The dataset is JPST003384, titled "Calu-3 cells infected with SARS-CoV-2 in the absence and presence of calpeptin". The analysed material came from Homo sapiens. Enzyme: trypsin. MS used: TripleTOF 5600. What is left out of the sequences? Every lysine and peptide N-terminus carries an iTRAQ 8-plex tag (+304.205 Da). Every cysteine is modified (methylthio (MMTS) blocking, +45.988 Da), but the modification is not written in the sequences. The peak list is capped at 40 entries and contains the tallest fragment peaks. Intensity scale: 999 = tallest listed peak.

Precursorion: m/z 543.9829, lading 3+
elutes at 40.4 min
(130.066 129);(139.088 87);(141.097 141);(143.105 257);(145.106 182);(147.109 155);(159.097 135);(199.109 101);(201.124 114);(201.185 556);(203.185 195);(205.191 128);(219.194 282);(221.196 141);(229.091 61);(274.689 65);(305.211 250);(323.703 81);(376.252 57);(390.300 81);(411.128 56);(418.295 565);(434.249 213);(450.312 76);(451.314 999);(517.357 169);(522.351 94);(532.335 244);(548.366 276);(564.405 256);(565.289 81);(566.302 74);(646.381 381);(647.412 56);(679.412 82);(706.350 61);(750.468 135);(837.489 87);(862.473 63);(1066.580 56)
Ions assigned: 451.31 is y1, 564.41 is y2, 750.47 is y4, 837.49 is y5, 418.30 is b1, 532.34 is b2, 646.38 is b3, 862.47 is b5-H2O, 390.30 is a1, 305.21 is intact tag
Potential peptides:
1. INNFSADIK, probability 99%
PTMs: only the fixed ones
Chemical formula: C59[13C]14H120N18[15N]2O21
Calculated mass: 1628.9347 Da
Share of listed intensity explained: 42%
Bond coverage: 7 of 8
Protein: Plastin-3 (PLS3, P13797)
Position in protein: 289-297
Observed mass: 1628.927 Da
Order not shown by the fragments: A6-D7